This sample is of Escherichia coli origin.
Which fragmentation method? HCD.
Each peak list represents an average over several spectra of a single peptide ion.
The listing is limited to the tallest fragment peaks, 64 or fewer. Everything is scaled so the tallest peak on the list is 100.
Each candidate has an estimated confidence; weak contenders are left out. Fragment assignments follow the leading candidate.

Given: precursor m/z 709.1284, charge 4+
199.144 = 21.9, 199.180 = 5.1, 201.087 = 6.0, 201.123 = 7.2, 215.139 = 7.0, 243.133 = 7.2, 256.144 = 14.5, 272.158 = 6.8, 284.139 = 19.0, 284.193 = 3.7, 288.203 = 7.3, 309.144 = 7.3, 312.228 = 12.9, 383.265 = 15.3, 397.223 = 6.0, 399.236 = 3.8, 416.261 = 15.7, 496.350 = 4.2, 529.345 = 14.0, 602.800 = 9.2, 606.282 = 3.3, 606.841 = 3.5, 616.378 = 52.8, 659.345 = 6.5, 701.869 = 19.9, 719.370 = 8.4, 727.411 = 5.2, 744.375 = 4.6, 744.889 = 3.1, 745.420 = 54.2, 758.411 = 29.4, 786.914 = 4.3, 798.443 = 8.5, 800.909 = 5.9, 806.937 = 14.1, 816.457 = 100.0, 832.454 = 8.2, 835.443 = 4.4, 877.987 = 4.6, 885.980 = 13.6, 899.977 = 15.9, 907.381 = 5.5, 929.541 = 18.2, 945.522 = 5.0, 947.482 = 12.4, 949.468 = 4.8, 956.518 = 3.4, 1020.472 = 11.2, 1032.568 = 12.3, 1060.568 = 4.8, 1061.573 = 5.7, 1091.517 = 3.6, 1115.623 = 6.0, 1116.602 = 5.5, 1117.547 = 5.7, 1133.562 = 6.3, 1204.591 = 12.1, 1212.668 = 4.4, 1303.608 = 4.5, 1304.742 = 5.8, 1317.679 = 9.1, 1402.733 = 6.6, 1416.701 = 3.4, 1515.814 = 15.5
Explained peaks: 816.457 [y(7)]; 745.420 [y(6)]; 616.378 [y(5)]; 199.144 [b(2)]; 929.541 [y(8)]; 416.261 [y(3)]; 383.265 [b(4)]; 529.345 [y(4)]; 312.228 [b(3)]; 798.443 [y(7)-H2O]; 288.203 [y(2)]; 201.123 [SI internal]; 201.087 [AE internal]; 1115.623 [b(11)-H2O]; 1116.602 [b(11)-NH3]; 727.411 [y(6)-H2O]; 496.350 [b(5)]; 399.236 [y(3)-NH3]; 284.193 [VLA internal]
Proposed sequence: VVLAIANDSHLMADLPW[+58.0055]IAESIQLR
Estimated probability: 90%
Other contenders: none close
Modified residues: carboxymethylation on W17
Elemental formula: C127H205N33O38S
Calculated monoisotopic mass: 2832.4844 Da
Bond coverage: 11 of 24
Protein's organism: Escherichia coli
Residues whose order the peaks leave open: A6-W17, L24-R25